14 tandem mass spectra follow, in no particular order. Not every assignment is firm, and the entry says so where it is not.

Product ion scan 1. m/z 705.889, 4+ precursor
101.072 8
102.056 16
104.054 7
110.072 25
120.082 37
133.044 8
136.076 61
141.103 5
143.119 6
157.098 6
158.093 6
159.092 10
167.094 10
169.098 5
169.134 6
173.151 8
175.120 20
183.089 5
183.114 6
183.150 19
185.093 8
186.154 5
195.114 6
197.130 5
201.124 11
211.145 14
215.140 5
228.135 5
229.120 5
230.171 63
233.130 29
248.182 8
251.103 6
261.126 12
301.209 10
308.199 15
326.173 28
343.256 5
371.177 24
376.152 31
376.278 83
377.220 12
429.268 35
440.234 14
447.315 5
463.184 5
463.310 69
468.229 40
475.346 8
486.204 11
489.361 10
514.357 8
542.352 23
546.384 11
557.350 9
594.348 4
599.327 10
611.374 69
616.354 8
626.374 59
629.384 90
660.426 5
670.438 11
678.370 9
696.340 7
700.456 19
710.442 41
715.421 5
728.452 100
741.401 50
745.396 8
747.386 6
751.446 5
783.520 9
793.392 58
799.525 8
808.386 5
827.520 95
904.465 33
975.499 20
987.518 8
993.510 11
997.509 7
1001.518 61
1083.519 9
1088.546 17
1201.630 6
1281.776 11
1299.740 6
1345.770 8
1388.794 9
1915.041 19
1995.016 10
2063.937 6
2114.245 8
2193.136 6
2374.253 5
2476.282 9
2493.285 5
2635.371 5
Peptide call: (tmt)-AQISVVPPLC(cam)PLDISPYDYSK(tmt) - very high
Order taken from the database: P7-D13
Peak annotations:
101.072: Q immonium
133.044: C(cam) immonium
136.076: Y immonium
157.098: internal-SP-CO
169.134: internal-VP-CO
183.114: internal-IS-H2O
183.150: internal-PL-CO
185.093: internal-SP
195.114: internal-PP
197.130: internal-VP
201.124: internal-IS
211.145: internal-PL
229.120: internal-LD
230.171: cleaved tag
233.130: internal-PY-CO
251.103: internal-YS
261.126: internal-PY
301.209: b1
308.199: internal-PPL
326.173: internal-PLD
371.177: internal-PLC(cam)
376.152: internal-PYD
376.278: y1
429.268: b2
463.184: internal-SPYD
463.310: y2
468.229: internal-PPLC(cam)
486.204: internal-C(cam)PLD
514.357: a3
542.352: b3
611.374: b4-H2O
626.374: y3
629.384: b4
678.370: internal-PPLC(cam)PL
696.340: internal-PLC(cam)PLD
700.456: a5
710.442: b5-H2O
728.452: b5
741.401: y4
799.525: a6
827.520: b6
904.465: y5
997.509: y15²⁺
1001.518: y6
1088.546: y7
1201.630: y8
2374.253: y19-H2O

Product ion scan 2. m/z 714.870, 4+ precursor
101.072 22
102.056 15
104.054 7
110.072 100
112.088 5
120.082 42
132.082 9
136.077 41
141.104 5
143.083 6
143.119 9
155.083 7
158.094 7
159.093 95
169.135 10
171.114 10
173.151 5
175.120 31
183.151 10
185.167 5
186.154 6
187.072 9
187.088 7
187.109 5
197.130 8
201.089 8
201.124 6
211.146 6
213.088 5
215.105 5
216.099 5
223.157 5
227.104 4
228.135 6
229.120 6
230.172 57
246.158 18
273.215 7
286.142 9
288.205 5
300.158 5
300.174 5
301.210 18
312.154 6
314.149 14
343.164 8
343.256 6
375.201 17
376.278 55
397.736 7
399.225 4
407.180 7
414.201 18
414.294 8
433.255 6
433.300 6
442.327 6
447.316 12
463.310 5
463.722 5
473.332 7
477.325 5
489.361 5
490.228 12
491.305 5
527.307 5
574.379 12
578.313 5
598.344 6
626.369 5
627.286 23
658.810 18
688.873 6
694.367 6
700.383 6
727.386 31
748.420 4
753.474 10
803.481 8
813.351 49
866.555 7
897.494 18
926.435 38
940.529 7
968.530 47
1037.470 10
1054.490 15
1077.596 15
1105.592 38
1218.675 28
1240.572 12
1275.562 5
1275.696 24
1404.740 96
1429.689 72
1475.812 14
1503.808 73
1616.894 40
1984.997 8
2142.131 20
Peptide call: (tmt)-APEAEIGAHLGEVLWQLGEHDEAR - very high
Order taken from the database: P2-E3, I6-G7, G18-E19
Peak annotations:
101.072: Q immonium
102.056: E immonium
110.072: H immonium
112.088: R-NH3 immonium
143.119: internal-IG-CO
158.094: y1-NH3
159.093: W immonium
171.114: internal-IG
175.120: y1
187.072: internal-GE
201.089: internal-EA
201.124: internal-EV-CO
227.104: internal-PE
229.120: internal-EV
230.172: cleaved tag
246.158: y2
273.215: a1
286.142: internal-GEV
300.158: internal-EIG
300.174: internal-LW
301.210: b1
314.149: y5²⁺
375.201: y3
399.225: internal-LGEV
407.180: y7²⁺
414.201: y10³⁺
463.722: y8²⁺
490.228: y4
527.307: b3
598.344: b4
627.286: y5
727.386: b5
813.351: y7
897.494: b7
926.435: y8
940.529: a8
968.530: b8
1037.470: y9-NH3
1054.490: y9
1077.596: a9
1105.592: b9
1218.675: b10
1240.572: y10
1275.696: b11
1404.740: b12
1475.812: a13
1503.808: b13
1616.894: b14

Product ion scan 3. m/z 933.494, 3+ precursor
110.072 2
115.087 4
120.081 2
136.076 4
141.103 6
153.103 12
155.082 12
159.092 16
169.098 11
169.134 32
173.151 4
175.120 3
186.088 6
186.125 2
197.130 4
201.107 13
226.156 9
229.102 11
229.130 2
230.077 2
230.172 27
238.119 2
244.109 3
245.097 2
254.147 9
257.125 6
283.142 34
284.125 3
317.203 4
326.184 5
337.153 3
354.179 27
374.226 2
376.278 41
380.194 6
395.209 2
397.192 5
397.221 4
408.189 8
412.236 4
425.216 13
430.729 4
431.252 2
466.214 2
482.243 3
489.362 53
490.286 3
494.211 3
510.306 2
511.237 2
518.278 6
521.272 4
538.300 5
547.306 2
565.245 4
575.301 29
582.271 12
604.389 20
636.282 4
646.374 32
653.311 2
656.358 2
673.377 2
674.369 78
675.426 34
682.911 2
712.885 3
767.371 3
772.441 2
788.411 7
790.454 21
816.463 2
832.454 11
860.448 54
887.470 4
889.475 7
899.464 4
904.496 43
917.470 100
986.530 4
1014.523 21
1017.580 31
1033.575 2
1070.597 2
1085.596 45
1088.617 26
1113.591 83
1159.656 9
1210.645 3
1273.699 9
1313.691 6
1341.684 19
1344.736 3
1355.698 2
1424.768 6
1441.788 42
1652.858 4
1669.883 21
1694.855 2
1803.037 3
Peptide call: (tmt)-SGGSGVWGPVPM(ox)PANAALNDADLK(tmt) - very high
Order taken from the database: G3-S4
Peak annotations:
141.103: internal-PA-CO
155.082: internal-GP
159.092: W immonium
169.098: internal-PA
169.134: internal-PV-CO
186.088: internal-AN
197.130: internal-PV
230.077: internal-ND
230.172: cleaved tag
244.109: internal-WG
245.097: internal-PM(ox)
257.125: internal-ANA
283.142: internal-PAN
317.203: b1
354.179: internal-PANA
374.226: b2
376.278: y1
425.216: internal-PANAA
489.362: y2
490.286: a4
518.278: b4
538.300: internal-PANAAL
547.306: a5
575.301: b5
604.389: y3
646.374: a6
656.358: b6-H2O
674.369: b6
675.426: y4
712.885: y12-NH3²⁺
772.441: y5-H2O
790.454: y5
832.454: a7
860.448: b7
887.470: y6-NH3
889.475: a8
899.464: b8-H2O
904.496: y6
917.470: b8
986.530: a9
1014.523: b9
1017.580: y7
1085.596: a10
1088.617: y8
1113.591: b10
1159.656: y9
1210.645: b11
1273.699: y10
1344.736: y11
1424.768: y12-NH3
1441.788: y12

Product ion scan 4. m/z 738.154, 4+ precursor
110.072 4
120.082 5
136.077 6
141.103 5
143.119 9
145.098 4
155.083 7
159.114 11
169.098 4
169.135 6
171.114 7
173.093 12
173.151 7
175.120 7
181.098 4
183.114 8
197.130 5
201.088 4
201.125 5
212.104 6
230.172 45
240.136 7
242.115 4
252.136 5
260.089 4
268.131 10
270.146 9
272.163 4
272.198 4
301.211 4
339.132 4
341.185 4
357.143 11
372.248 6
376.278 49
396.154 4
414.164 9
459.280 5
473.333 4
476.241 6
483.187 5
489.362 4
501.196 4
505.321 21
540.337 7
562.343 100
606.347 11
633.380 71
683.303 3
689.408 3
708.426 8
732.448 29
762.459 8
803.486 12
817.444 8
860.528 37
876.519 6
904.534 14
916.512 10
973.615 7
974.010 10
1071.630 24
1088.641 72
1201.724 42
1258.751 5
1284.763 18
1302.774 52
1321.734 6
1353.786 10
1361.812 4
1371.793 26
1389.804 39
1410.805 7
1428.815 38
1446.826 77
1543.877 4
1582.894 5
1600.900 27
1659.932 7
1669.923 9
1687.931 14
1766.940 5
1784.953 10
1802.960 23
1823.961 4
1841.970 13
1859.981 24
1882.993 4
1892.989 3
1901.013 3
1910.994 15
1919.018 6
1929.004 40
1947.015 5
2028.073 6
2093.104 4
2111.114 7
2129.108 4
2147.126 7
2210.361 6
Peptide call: (tmt)-SK(tmt)ADLDLTSGPGSDGSVTAVAGEK(tmt) - high
Order taken from the database: S1-D4
Peak annotations:
143.119: internal-AV-CO
145.098: internal-TA-CO
155.083: internal-GP
171.114: internal-AV
173.093: internal-TA
183.114: internal-VT-H2O
201.125: internal-VT
212.104: internal-GPG
230.172: cleaved tag
242.115: internal-SGP
260.089: internal-GSD
272.163: internal-VTA
357.143: internal-PGSD
376.278: y1
414.164: internal-PGSDG
501.196: internal-PGSDGS
505.321: y2
562.343: y3
633.380: y4
732.448: y5
803.486: y6
860.528: b4
904.534: y7
973.615: b5
974.010: b16²⁺
1088.641: b6
1201.724: b7
1284.763: b8-H2O
1302.774: b8
1361.812: a9
1371.793: b9-H2O
1389.804: b9
1428.815: b10-H2O
1446.826: b10
1543.877: b11
1582.894: b12-H2O
1600.900: b12
1659.932: a13
1669.923: b13-H2O
1687.931: b13
1784.953: b14-H2O
1802.960: b14
1841.970: b15-H2O
1859.981: b15
1919.018: a16
1929.004: b16-H2O
1947.015: b16
2028.073: b17-H2O
2129.108: b18-H2O
2147.126: b18

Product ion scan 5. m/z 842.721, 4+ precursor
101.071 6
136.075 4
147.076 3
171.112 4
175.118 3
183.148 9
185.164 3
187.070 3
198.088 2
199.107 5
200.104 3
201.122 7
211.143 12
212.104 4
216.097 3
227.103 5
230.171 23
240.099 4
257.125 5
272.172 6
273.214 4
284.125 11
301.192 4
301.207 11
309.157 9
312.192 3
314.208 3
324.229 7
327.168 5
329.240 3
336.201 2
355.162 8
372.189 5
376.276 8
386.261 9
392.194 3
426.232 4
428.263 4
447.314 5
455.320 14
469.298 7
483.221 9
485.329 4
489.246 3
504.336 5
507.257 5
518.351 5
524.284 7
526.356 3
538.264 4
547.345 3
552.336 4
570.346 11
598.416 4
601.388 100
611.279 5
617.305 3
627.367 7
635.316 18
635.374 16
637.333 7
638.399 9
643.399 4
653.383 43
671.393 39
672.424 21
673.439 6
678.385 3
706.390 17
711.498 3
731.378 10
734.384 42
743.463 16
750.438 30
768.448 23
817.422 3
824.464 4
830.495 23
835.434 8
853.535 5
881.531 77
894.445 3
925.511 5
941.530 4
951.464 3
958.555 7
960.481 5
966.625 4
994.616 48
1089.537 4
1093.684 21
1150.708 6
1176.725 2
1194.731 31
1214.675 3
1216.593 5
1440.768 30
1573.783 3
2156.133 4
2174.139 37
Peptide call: (tmt)-APATTPLLVTPPGGPTQVPEGAQQSAAPK(tmt)Q - very high
Order taken from the database: P2-A3, P11-V18, P19-E20, G21-Q23
Peak annotations:
101.071: Q immonium
147.076: y1
171.112: internal-TP-CO
183.148: internal-PL-CO
187.070: internal-EG
198.088: internal-QS-H2O
199.107: internal-TP
200.104: internal-AQ
201.122: internal-VT
211.143: internal-PL
212.104: internal-PGG
216.097: internal-QS
227.103: internal-PE
230.171: cleaved tag
257.125: internal-QQ
273.214: a1
284.125: internal-PEG
301.207: b1
309.157: internal-PPGG
312.192: internal-TPL
314.208: internal-LVT
324.229: internal-PLL
327.168: internal-PTQ
355.162: internal-PEGA
455.320: internal-PK(tmt)
469.298: b3
483.221: internal-PEGAQ
504.336: y2
507.257: internal-PPGGPT
526.356: internal-APK(tmt)
538.264: internal-PGGPTQ
552.336: b4-H2O
570.346: b4
601.388: y3
611.279: internal-PEGAQQ
643.399: a5
653.383: b5-H2O
671.393: b5
672.424: y4
743.463: y5
750.438: b6-H2O
768.448: b6
830.495: y6
853.535: a7
881.531: b7
941.530: y7-NH3
958.555: y7
966.625: a8
994.616: b8
1093.684: b9
1176.725: b10-H2O
1194.731: b10
1214.675: y10
1440.768: y12
2156.133: y20-H2O
2174.139: y20

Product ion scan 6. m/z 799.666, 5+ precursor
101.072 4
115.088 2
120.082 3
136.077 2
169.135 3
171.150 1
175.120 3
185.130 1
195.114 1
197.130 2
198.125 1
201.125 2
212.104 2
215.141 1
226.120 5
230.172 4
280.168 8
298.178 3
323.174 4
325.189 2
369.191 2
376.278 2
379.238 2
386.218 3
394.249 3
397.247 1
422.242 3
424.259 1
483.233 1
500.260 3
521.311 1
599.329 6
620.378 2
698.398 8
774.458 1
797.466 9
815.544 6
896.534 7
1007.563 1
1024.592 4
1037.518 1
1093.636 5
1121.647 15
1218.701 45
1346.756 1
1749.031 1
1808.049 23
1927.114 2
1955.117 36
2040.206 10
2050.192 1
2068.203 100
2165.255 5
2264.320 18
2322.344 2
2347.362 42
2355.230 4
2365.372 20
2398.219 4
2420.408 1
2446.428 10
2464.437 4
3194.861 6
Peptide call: (tmt)-K(tmt)LDYDIEK(tmt)DFIPVTVIAQPPQVVVVNPNR - very high
Order taken from the database: K1-D3, Y4-D5, I6-D9, I16-A17, P27-N28
Peak annotations:
101.072: Q immonium
120.082: F immonium
136.077: Y immonium
169.135: internal-PV-CO
175.120: y1
185.130: internal-IA
195.114: internal-PP
197.130: internal-PV
198.125: internal-QP-CO
201.125: internal-VT
212.104: internal-NP
226.120: internal-QP
230.172: cleaved tag
280.168: internal-PVT-H2O
298.178: internal-PVT
323.174: internal-QPP
325.189: internal-PQV
369.191: y3-NH3
386.218: y3
397.247: internal-PVTV
422.242: internal-PPQV
424.259: internal-PQVV
483.233: y4-NH3
500.260: y4
521.311: internal-PPQVV
599.329: y5
620.378: internal-PPQVVV
698.398: y6
797.466: y7
815.544: b3
896.534: y8
1007.563: y9-NH3
1024.592: y9
1093.636: b5
1121.647: y10
1218.701: y11
1346.756: y12
1808.049: b9
1927.114: y18
1955.117: b10
2040.206: y19
2050.192: b11-H2O
2068.203: b11
2165.255: b12
2264.320: b13
2347.362: b14-H2O
2365.372: b14
2446.428: b15-H2O
2464.437: b15

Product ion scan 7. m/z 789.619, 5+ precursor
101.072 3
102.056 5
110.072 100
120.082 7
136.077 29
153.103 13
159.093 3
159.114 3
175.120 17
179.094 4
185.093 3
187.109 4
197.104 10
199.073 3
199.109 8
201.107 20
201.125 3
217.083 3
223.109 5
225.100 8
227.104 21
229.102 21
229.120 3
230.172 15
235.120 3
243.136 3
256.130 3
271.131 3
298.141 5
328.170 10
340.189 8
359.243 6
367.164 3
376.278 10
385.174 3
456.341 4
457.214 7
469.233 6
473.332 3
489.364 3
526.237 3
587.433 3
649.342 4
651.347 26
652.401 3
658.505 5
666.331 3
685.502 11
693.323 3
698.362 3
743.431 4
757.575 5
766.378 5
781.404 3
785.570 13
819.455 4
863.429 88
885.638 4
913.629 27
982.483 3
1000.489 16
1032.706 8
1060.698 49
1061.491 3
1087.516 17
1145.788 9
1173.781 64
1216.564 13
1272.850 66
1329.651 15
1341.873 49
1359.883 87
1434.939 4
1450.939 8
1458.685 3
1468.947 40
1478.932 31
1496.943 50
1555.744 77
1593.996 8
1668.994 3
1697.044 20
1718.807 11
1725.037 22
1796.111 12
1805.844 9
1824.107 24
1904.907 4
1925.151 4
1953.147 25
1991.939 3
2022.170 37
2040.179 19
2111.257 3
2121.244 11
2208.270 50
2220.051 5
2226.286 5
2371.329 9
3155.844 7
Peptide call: (tmt)-K(tmt)VVQFLVSHPMVESVSYPELESHPDYELAR - very high
Order taken from the database: Y26-E27, L28-A29
Peak annotations:
101.072: Q immonium
102.056: E immonium
110.072: H immonium
120.082: F immonium
136.077: Y immonium
159.114: internal-VS-CO
175.120: y1
187.109: internal-VS
197.104: internal-SH-CO
199.073: internal-ES-H2O
199.109: internal-PE-CO
201.107: internal-PM-CO
201.125: internal-VE-CO
217.083: internal-ES
225.100: internal-SH
227.104: internal-PE
229.102: internal-PM
229.120: internal-VE
230.172: cleaved tag
235.120: internal-HP
243.136: internal-EL
328.170: internal-PMV
340.189: internal-PEL
359.243: y3
457.214: internal-PMVE
469.233: internal-PELE
587.433: b1
651.347: y5
658.505: a2
693.323: internal-PELESH
757.575: a3
766.378: y6
785.570: b3
863.429: y7
885.638: a4
913.629: b4
982.483: y8-H2O
1000.489: y8
1032.706: a5
1060.698: b5
1087.516: y9
1145.788: a6
1173.781: b6
1216.564: y10
1272.850: b7
1329.651: y11
1341.873: b8-H2O
1359.883: b8
1458.685: y12
1468.947: a9
1478.932: b9-H2O
1496.943: b9
1555.744: y13
1593.996: b10
1697.044: a11
1718.807: y14
1725.037: b11
1796.111: a12
1805.844: y15
1824.107: b12
1904.907: y16
1925.151: a13
1953.147: b13
1991.939: y17
2022.170: b14-H2O
2040.179: b14
2121.244: b15-H2O
2208.270: b16-H2O
2220.051: y19
2226.286: b16
2371.329: b17-H2O

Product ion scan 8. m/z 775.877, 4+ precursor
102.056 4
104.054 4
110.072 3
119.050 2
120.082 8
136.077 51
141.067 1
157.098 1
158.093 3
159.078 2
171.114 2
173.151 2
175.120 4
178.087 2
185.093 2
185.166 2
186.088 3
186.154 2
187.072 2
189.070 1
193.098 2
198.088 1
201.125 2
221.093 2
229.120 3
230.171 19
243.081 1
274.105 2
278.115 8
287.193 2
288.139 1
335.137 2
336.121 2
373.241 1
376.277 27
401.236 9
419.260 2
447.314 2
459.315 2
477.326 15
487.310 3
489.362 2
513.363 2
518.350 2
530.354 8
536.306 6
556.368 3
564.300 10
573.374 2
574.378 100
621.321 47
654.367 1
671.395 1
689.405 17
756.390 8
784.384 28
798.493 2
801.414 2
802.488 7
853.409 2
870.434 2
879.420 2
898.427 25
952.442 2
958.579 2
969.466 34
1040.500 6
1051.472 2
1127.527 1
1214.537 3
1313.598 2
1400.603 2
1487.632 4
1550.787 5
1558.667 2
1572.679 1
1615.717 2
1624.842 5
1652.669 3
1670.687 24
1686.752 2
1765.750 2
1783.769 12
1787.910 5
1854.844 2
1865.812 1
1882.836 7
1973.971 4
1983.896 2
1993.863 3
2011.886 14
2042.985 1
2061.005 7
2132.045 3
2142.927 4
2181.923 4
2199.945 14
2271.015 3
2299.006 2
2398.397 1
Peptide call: no reliable match

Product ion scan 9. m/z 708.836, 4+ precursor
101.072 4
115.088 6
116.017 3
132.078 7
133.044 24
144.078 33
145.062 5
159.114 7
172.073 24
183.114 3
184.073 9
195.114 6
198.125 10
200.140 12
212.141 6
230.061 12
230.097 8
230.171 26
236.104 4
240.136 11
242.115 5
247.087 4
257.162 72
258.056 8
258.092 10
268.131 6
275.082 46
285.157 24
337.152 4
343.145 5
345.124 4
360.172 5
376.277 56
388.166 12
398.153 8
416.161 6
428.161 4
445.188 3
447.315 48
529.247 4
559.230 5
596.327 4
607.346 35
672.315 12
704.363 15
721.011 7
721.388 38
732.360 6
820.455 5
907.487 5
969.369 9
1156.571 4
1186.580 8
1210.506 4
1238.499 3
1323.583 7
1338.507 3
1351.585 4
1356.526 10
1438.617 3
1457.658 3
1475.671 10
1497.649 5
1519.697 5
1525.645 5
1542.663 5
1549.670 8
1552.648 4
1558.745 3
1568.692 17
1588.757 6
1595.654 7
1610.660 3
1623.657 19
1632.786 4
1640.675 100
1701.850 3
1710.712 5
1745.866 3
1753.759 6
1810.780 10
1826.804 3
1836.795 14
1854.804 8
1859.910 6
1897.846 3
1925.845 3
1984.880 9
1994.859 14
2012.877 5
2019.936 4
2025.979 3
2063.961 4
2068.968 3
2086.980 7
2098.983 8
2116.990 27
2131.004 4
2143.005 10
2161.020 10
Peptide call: none found

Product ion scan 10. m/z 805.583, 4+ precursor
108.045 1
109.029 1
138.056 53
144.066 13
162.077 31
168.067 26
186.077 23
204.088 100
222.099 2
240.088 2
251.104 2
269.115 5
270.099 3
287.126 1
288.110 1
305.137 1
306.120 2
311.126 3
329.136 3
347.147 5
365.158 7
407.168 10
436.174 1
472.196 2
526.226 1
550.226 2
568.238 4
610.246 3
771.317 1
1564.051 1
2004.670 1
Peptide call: not identified

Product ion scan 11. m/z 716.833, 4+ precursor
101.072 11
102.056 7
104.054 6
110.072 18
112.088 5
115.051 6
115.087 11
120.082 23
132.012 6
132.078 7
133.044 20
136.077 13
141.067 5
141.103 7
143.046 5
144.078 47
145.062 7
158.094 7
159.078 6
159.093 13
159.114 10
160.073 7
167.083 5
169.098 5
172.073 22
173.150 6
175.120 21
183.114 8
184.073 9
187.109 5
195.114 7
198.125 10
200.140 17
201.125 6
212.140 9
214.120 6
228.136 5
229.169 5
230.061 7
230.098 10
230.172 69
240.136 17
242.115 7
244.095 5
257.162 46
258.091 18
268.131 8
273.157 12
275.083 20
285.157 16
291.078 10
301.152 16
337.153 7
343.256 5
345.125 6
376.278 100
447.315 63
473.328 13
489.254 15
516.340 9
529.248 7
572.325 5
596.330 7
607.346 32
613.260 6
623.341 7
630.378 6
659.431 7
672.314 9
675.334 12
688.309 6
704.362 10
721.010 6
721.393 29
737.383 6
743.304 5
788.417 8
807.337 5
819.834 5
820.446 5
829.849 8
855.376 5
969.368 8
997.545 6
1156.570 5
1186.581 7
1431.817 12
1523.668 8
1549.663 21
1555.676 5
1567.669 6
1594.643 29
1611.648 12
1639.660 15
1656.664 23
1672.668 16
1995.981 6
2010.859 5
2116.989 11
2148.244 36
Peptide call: not identified

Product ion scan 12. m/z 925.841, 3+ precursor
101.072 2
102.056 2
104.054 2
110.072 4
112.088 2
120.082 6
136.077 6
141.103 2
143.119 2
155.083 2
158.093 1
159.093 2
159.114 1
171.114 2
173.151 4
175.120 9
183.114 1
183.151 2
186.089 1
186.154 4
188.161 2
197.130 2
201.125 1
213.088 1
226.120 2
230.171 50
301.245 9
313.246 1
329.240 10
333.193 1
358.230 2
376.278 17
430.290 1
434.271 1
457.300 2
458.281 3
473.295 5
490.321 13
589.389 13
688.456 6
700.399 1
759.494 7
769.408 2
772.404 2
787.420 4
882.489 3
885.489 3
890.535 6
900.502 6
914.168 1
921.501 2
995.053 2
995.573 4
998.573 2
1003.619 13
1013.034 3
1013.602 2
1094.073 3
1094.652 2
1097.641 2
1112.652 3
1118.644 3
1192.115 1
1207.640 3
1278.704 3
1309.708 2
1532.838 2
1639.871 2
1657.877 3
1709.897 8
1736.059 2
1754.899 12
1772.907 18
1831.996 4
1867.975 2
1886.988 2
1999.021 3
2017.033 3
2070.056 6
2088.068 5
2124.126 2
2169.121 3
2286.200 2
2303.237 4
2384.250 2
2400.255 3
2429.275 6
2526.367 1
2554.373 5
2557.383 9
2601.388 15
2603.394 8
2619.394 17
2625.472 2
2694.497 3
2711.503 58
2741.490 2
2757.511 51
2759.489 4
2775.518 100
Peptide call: (tmt)-FISLPYSLEMNDTIAYVVNK(tmt) - very low
Peak annotations:
102.056: E immonium
104.054: M immonium
120.082: F immonium
136.077: Y immonium
230.171: cleaved tag
376.278: y1
473.295: y2-NH3
490.321: b2
589.389: y3
688.456: y4
2070.056: b16-H2O
2088.068: b16
2169.121: b17-H2O
2286.200: b18
2400.255: b19
2775.518: parent

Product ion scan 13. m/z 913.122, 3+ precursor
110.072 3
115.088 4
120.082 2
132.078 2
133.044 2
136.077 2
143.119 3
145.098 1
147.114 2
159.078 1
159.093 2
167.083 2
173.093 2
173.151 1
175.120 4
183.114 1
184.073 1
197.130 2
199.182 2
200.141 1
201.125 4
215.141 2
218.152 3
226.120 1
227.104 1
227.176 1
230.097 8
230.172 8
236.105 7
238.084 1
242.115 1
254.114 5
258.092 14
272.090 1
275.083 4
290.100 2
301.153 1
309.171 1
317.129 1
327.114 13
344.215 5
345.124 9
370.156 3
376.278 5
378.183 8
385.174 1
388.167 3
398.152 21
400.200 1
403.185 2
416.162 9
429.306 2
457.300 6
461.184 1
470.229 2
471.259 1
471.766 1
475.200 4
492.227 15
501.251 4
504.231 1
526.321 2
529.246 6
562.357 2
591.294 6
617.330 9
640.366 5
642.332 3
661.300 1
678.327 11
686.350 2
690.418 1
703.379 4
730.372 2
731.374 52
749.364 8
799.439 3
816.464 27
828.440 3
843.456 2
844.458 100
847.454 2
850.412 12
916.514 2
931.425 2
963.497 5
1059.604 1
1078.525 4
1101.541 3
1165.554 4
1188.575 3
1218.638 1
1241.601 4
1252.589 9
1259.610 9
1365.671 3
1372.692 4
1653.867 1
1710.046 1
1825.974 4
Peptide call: unidentified

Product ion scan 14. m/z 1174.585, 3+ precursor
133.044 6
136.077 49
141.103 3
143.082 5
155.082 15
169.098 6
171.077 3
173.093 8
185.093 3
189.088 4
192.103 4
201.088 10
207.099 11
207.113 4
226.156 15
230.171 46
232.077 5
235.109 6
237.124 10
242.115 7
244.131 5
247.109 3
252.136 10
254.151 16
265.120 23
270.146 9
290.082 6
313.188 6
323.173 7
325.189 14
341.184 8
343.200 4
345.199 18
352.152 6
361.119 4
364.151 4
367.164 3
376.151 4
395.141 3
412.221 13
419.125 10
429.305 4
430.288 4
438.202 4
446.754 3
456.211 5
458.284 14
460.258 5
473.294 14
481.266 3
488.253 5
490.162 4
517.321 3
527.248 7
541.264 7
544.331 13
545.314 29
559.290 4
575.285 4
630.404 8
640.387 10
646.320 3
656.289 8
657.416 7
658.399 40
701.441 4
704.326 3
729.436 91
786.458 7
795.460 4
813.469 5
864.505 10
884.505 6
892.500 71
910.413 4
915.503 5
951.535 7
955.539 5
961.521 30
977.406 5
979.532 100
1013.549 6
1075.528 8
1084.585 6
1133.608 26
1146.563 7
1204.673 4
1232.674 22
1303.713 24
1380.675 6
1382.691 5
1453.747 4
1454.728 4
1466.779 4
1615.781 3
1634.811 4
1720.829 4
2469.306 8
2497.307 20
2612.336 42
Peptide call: no reliable match

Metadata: Species of origin: Cupriavidus necator H16. Proteolysis was carried out with trypsin. For these measurements the instrument was Q Exactive. Multiply charged fragments may be listed at their singly charged m/z, since the data were charge-deconvoluted.